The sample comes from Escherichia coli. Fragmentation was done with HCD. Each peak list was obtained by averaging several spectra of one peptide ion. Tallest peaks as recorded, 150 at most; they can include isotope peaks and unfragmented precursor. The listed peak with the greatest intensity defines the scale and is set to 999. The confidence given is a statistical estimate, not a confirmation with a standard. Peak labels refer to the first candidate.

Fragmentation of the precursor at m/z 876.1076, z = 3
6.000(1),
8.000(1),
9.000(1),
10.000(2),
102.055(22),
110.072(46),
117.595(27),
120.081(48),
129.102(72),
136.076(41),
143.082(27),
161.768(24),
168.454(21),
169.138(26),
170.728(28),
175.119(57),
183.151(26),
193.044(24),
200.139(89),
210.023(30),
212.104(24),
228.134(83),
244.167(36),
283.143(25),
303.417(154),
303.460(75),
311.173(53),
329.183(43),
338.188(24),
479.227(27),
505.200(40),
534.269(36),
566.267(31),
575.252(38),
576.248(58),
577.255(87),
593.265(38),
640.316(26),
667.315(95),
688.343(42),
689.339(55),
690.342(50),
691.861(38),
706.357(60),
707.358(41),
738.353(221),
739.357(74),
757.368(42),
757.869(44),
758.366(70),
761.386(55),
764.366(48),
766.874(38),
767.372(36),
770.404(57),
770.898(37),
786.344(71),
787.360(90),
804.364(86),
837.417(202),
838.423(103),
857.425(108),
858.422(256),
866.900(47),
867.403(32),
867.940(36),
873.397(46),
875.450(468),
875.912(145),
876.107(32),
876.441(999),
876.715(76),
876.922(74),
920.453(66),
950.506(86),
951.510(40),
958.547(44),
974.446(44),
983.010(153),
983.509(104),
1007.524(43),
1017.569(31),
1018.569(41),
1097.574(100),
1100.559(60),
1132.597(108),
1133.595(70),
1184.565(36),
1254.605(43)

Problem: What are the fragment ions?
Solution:
738.353  y6
837.417  y7
838.423  y7 iso1
1097.574  y9
667.315  y5
200.139  a2
950.506  y8
228.134  b2
739.357  y6 iso1
175.119  y1
311.173  b3-H2O
120.081  F immonium
329.183  b3
136.076  Y immonium
951.510  y8 iso1
691.861  b13^2
876.107  prec^3
566.267  y4
479.227  internal-AM(+15.99)FL
283.143  internal-PNA

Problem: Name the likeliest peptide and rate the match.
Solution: NLTFNGKPIDPNAM(+15.99)FLVATNNYR [secure, 99%]